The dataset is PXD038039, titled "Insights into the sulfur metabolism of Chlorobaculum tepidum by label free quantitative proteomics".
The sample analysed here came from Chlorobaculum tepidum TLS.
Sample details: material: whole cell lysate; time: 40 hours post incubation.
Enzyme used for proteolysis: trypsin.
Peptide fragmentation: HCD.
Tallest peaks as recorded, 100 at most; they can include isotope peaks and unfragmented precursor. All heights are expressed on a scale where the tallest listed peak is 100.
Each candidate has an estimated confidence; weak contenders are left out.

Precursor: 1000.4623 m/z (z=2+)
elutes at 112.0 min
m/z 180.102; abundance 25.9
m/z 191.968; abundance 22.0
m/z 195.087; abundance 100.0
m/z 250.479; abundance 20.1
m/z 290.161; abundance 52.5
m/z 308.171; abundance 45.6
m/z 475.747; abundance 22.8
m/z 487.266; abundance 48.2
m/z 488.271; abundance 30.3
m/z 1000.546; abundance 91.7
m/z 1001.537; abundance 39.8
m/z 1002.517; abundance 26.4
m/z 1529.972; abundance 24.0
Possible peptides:
1) HGIPTFVDDSENNSPGWK | 0.60
Neutral mass: 1998.910 Da
Labelled peaks: 195.087 = b2; 290.161 = b3-H2O; 308.171 = b3; 487.266 = y4; 488.271 = y4 M+1